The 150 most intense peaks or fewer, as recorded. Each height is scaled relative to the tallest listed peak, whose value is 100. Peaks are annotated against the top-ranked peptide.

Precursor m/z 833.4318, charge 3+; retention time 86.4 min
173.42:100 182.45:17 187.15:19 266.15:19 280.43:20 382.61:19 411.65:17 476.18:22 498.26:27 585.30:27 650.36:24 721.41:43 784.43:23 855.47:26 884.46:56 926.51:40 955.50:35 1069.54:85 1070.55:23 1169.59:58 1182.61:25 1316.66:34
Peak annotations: 650.36 = y5 | 884.46 = y7 +YA | 955.50 = y8 +A | 1069.54 = y9 +N | 784.43 = b8 | 855.47 = b9 +A | 926.51 = b10 +A | 1169.59 = b12 +QD | 1316.66 = b13 +F | 1070.55 = y9 isotope
Possible peptides:
#1 AGVSVRDVAAQDFINAYASFLQR - probable, 90%
Molecular formula: C111H172N32O34
Monoisotopic mass: 2497.2714 Da
Mass error: +0.9 ppm
Share of listed intensity explained: 53%
Bond coverage: 9 of 22
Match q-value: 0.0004
Protein's organism: Saccharomyces cerevisiae
Neutral mass: 2497.274 Da
Residues the ladder does not order: A1-V8, Q11-D12, Y17-A18, S19-R23

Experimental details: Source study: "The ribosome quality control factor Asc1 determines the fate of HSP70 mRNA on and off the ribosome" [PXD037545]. The sample was prepared from Saccharomyces cerevisiae. Conditions of this sample: strain: BY4741; material: cell lysate; genotype: Asc1-3xFLAG tagged; treatment: heat shock 42°C; time: 1 h; medium: YPD; extract: anti-FLAG immunoprecipitation. Cleaved with trypsin. The experiment used Orbitrap Fusion as its mass spectrometer.